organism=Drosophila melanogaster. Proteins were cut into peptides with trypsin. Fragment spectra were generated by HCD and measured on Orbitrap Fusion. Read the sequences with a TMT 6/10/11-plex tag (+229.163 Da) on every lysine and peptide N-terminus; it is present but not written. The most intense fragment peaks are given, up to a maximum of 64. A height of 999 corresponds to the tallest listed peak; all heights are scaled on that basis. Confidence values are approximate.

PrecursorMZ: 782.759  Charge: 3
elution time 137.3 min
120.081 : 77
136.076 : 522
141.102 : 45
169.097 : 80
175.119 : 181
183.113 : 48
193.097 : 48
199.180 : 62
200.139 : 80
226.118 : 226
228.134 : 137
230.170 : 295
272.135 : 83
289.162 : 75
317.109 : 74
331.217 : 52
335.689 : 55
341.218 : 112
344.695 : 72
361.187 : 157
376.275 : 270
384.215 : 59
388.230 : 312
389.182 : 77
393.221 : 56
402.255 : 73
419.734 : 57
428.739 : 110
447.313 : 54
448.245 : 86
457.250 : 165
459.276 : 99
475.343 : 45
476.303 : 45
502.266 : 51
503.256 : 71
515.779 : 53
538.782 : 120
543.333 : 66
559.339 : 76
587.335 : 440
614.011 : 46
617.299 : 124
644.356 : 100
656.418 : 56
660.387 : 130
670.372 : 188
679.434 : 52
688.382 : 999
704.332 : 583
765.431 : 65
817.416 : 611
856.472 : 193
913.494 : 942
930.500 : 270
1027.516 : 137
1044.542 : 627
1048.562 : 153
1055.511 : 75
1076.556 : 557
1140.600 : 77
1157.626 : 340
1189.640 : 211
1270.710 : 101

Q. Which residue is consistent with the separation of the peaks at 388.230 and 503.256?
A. It works out to 115.026, which fits aspartate (D) (residue mass 115.027).

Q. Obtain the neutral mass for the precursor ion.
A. 2345.255 Da, from (m/z − 1.00728) × 3.

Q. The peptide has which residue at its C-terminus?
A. That is arginine (R).

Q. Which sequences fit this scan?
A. TAGQTPAGYLINLLSNDVNR
Assignment confidence: firm, 99%
Next best: -

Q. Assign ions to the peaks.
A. 175.119 [y1], 289.162 [y2], 388.230 [y3], 503.256 [y4], 617.299 [y5], 704.332 [y6], 817.416 [y7], 930.500 [y8], 1044.542 [y9], 1157.626 [y10], 1270.710 [y11], 331.217 [b1], 402.255 [b2], 459.276 [b3], 587.335 [b4], 688.382 [b5], 856.472 [b7], 913.494 [b8], 1076.556 [b9], 1189.640 [b10], 272.135 [y2-NH3], 1027.516 [y9-NH3], 1140.600 [y10-NH3], 670.372 [b5-H2O], 559.339 [a4], 660.387 [a5], 1048.562 [a9], 141.102 [PA-CO internal], 169.097 [PA internal], 200.139 [IN-CO internal], 226.118 [PAG internal], 228.134 [IN internal], 317.109 [SND internal], 341.218 [LIN internal], 389.182 [PAGY internal], 502.266 [PAGYL internal], 136.076 [imm Y], 230.170 [cleaved tag]

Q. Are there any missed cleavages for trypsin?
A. No.

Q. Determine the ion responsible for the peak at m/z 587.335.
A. The peak at m/z 587.335 comes from b4, that is, the first 4 residues (TAGQ), charge 1+.

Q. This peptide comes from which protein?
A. RE51716p (CG5789, A8WHL5), residues 263 to 282; number of other genes with the same peptide: 1.